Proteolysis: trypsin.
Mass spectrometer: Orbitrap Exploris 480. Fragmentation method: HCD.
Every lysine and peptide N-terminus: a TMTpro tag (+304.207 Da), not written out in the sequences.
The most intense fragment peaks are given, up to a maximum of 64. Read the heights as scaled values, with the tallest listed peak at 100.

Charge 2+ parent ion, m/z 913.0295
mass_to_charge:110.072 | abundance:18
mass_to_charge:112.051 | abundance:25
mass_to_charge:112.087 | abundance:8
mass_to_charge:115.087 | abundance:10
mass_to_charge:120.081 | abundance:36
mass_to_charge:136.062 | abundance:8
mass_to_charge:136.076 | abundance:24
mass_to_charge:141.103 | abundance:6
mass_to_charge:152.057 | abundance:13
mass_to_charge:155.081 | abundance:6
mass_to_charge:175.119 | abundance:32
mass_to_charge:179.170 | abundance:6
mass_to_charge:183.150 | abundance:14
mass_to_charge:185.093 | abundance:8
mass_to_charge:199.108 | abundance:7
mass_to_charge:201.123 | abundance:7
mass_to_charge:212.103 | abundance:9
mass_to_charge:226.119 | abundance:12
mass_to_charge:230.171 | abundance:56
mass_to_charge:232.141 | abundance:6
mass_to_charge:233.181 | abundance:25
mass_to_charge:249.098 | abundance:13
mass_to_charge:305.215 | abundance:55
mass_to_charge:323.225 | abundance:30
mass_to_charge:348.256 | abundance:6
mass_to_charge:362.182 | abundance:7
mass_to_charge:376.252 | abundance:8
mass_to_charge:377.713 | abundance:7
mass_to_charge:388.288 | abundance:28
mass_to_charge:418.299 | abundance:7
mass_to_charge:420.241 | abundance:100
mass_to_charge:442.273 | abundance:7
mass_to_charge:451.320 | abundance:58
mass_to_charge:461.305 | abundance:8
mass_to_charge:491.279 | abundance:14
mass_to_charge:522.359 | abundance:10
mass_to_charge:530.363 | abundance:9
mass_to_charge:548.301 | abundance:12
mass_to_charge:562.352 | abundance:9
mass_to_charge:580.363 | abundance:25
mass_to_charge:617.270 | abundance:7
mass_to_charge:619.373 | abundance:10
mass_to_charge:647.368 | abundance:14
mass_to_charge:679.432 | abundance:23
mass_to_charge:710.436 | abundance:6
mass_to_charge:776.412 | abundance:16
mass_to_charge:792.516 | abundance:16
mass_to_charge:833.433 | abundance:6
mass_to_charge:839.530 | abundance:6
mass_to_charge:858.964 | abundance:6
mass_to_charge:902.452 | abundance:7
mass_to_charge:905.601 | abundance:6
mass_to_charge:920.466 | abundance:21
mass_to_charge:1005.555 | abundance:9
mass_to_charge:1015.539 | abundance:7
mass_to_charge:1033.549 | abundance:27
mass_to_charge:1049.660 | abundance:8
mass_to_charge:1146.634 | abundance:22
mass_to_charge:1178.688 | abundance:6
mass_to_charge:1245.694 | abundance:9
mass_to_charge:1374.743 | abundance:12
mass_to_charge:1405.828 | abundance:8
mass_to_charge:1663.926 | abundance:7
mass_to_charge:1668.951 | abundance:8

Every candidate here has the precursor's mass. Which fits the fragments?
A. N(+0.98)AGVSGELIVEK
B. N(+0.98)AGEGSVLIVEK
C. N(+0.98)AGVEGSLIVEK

C. How many b and y ions does each candidate match? 16 for A, 14 for B and 19 for C.

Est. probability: 99%
Matched peaks: {"int. SL": 201.123, "tag ion": 305.215, "b1": 420.241, "y1": 451.320, "b2": 491.279, "b3": 548.301, "y2-18": 562.352, "y2": 580.363, "a4": 619.373, "b4": 647.368, "y3": 679.432, "b5": 776.412, "y4": 792.516, "b6": 833.433, "b7-18": 902.452, "y5": 905.601, "b7": 920.466, "a8": 1005.555, "b8-18": 1015.539, "b8": 1033.549, "y7": 1049.660, "b9": 1146.634, "y8": 1178.688, "b10": 1245.694, "b11": 1374.743, "y11": 1405.828}